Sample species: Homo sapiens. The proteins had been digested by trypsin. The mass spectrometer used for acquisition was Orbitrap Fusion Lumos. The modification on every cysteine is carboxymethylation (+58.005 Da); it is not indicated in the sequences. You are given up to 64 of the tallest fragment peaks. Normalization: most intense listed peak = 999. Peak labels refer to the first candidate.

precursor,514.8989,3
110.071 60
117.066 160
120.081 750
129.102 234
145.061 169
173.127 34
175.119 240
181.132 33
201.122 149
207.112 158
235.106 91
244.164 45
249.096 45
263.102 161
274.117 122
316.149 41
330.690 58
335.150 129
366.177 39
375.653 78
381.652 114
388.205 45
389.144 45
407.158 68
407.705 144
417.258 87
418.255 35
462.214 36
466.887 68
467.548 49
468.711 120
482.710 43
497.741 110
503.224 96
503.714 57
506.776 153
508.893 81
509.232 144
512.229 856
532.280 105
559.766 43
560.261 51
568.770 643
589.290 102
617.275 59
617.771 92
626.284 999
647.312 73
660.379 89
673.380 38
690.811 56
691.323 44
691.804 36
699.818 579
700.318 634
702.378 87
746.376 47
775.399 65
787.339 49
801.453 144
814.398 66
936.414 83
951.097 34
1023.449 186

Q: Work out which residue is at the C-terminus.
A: Residue: arginine (R).

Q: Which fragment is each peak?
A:
175.12	y_1 +R
417.26	y_3 +NK
532.28	y_4 +D
660.38	y_5 +K
330.69	y_5++
775.40	y_6 +D
388.21	y_6++
936.41	y_7 +C
468.71	y_7++
1023.45	y_8 +S
512.23	y_8++
568.77	y_9++ +I
626.28	y_10++ +D
699.82	y_11++ +F
145.06	b_2 +GS
407.16	b_4 +FD
503.22	y_8-H2O++
503.71	y_8-NH3++
559.77	y_9-H2O++
560.26	y_9-NH3++
617.28	y_10-H2O++
617.77	y_10-NH3++
690.81	y_11-H2O++
274.12	b_3-H2O
389.14	b_4-H2O
117.07	a_2
508.89	prec-H2O+++
509.23	prec-NH3+++
173.13	IS-CO internal
201.12	IS internal
207.11	SF-CO internal
235.11	SF internal
263.10	FD internal
316.15	DIS internal
120.08	immonium F
700.32	y_11++ isotope

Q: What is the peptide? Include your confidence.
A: GSFDISCDKDNKR 0.99

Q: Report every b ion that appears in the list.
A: b2 and b4.

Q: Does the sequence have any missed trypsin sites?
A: 2: after K9 and K12.

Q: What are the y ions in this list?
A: y1, y3, y4, y5, y6, y7, y8, y9, y10 and y11.